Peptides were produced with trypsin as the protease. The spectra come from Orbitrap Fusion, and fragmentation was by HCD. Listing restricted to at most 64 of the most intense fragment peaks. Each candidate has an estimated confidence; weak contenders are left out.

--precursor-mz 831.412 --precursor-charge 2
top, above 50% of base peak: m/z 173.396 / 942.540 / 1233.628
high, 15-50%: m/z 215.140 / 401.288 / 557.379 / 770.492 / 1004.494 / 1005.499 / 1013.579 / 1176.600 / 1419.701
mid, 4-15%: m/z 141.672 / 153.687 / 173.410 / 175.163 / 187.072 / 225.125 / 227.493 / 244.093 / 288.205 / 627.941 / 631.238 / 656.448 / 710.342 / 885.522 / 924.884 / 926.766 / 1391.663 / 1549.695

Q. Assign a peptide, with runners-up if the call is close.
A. ELGEGM(+31.99)AGDNVGVLLR, fairly confident

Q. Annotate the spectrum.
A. y(2)+ +LR at 288.21; y(3)+ +L at 401.29; y(5)+ +GV at 557.38; y(6)+ +V at 656.45; y(7)+ +N at 770.49; y(8)+ +D at 885.52; y(9)+ +G at 942.54; y(10)+ +A at 1013.58; y(11)+ +M(+31.99) at 1176.60; y(12)+ +G at 1233.63; y(14)+ +GE at 1419.70; b(2)-H2O+ at 225.13; b(6)-H2O+ at 631.24; a(2)+ at 215.14; GE internal at 187.07; GEG internal at 244.09